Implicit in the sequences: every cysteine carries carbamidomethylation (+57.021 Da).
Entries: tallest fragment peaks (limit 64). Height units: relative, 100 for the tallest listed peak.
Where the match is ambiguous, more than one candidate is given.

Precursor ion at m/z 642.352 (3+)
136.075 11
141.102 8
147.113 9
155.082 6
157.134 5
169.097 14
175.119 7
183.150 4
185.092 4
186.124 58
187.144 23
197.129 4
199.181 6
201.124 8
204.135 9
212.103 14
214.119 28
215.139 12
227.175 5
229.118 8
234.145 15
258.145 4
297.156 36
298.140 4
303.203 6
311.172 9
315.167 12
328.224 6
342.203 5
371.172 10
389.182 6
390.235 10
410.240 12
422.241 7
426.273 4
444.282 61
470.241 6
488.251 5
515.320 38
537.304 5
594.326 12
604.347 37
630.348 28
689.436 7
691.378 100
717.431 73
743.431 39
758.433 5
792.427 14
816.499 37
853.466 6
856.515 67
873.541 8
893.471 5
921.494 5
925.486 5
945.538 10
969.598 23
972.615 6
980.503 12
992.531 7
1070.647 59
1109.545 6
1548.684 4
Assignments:
147.113,y1 +K
204.135,y2 +G
303.203,y3 +V
390.235,y4 +S
537.304,y5 +F
594.326,y6 +G
691.378,y7 +P
792.427,y8 +T
893.471,y9 +T
980.503,y10 +S
1109.545,y11 +E
186.124,b2 +KG
604.347,b6
717.431,b7 +I
816.499,b8 +V
945.538,b9 +E
169.097,b2-NH3
141.102,b3-H2O^2
689.436,a7
258.145,internal-GIS
342.203,internal-IVE
389.182,internal-PGFS
488.251,internal-PGFSV
Potential peptides:
#1 KGISAFIVESTTPGFSVGK: very strong
PTMs: none | Calculated mass: 1924.0306 Da | Intensity explained: 42% | Protein match: Cyclohex-1-ene-1-carbonyl-CoA dehydrogenase (bcd, A0A0B7GY05) | Precursor neutral mass: 1924.034 Da | Order taken from the database: K1-G2, I3-F6

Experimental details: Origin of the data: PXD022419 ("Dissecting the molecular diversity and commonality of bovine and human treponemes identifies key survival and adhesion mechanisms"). Experimental condition: organism: Treponema phagedenis; material: cell pellet. The proteins underwent trypsin digestion. Spectra from Q Exactive.